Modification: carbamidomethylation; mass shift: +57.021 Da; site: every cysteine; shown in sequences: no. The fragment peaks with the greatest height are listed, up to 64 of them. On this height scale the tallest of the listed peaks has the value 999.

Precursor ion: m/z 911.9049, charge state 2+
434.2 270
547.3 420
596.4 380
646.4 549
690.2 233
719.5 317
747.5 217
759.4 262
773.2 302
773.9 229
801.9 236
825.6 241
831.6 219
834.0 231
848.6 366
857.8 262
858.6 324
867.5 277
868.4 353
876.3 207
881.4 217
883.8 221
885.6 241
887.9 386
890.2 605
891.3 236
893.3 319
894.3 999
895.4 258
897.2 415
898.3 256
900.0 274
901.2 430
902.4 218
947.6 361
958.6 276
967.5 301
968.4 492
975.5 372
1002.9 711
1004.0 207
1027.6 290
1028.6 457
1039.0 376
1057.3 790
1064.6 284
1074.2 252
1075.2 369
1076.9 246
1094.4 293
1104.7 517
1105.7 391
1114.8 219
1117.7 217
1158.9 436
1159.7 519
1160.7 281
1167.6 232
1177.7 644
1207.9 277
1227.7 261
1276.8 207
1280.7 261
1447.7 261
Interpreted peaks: none
Likeliest peptide: unidentified

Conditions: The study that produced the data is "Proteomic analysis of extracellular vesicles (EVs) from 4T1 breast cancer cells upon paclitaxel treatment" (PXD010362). The sample was prepared from Mus musculus. Sample details: strain: 4T1; material: extracellular vesicles; treatment: paclitaxel; time: 72 h; medium: EV-depleted medium with 5% FBS. Data acquired on LTQ Orbitrap Elite. Fragment m/z values are accurate only to about 0.5.